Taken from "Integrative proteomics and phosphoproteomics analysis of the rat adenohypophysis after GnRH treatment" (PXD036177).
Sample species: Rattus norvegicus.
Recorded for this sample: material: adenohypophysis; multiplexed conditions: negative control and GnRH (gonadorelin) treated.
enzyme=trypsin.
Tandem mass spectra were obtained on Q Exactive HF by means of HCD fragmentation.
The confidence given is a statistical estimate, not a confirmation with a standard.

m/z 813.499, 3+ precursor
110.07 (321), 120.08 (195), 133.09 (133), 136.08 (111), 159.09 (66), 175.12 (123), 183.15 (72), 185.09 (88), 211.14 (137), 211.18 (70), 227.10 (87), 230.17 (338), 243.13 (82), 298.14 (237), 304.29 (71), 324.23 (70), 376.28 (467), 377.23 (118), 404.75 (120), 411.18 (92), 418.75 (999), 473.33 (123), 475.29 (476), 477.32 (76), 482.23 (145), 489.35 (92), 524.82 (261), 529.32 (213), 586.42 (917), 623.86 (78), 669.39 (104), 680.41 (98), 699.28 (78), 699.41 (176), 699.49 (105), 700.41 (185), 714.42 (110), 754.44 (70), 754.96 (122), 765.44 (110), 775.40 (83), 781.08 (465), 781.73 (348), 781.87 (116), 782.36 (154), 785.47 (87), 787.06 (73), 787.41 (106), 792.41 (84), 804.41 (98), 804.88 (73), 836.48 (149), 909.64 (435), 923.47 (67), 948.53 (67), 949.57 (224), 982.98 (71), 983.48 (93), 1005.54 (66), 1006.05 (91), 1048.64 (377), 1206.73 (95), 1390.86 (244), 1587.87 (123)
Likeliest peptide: (tmt)-LAN(deam)GLHLVPSPEAPILPLK(tmt)
Reliability: 95%
Competing matches: none close
Formula: C109[13C]8H194N24[15N]2O29 | Explained intensity: 58%
Ions assigned: [(376.28, "y_1"), (489.35, "y_2"), (586.42, "y_3"), (699.49, "y_4"), (909.64, "y_6"), (1390.86, "y_11"), (699.41, "y_18(3+)"), (529.32, "b_3"), (836.48, "b_6"), (418.75, "b_6(2+)"), (949.57, "b_7"), (475.29, "b_7(2+)"), (1048.64, "b_8"), (524.82, "b_8(2+)"), (765.44, "b_13(2+)"), (183.15, "int(PI-28)"), (185.09, "int(PS)"), (211.14, "int(PI)"), (298.14, "int(PEA)"), (482.23, "int(PSPEA)"), (110.07, "imm H"), (230.17, "intact tag")]